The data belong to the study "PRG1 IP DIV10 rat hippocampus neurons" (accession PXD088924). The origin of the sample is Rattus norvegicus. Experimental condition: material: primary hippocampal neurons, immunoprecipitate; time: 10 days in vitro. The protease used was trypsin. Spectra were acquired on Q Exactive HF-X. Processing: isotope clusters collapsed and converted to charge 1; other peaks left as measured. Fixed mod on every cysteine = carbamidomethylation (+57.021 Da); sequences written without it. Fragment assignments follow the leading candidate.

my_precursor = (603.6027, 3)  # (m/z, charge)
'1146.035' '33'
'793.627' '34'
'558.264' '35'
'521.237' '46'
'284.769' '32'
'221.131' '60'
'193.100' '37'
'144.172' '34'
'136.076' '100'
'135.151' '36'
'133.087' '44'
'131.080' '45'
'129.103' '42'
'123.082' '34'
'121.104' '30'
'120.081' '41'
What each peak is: 131.080 [y2++ +NK]; 129.103 [b2++ +KK]; 120.081 [immonium F]; 136.076 [immonium Y]
Sequences that fit:
1. KKYQCTDCDFTTNK [0.60]
2. other [0.40]
Measured neutral mass: 1807.786 Da